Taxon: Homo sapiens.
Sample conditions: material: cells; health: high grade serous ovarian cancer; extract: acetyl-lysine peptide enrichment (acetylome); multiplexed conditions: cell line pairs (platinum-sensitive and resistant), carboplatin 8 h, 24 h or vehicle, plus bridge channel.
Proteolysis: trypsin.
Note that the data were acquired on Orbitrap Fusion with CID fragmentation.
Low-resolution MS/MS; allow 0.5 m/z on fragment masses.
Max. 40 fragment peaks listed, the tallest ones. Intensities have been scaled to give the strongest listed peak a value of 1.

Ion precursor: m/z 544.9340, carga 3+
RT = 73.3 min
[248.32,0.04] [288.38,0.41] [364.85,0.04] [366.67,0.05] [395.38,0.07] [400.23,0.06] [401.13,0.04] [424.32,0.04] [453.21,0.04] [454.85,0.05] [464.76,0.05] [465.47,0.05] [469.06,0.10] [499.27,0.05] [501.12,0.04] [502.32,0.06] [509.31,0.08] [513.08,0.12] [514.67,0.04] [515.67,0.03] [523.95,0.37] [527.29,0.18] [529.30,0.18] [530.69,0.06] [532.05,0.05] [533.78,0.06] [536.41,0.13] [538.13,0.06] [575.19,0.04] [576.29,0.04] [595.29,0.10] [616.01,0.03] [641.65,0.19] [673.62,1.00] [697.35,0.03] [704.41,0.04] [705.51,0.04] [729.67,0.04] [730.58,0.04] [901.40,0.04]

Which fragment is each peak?
673.62 (b9++), 288.38 (y2), 469.06 (b6++), 595.29 (b3), 395.38 (b5++), 697.35 (y5), 616.01 (b8++)

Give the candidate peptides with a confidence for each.
(+229.16)-AYMHGFFM(+15.99)DIR (near certain, 99%)

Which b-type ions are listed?
b3, b5, b6, b8 and b9.

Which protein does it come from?
Nucleolar protein 10 (NOL10, Q9BSC4), residues 397 to 407.

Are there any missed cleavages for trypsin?
None were missed.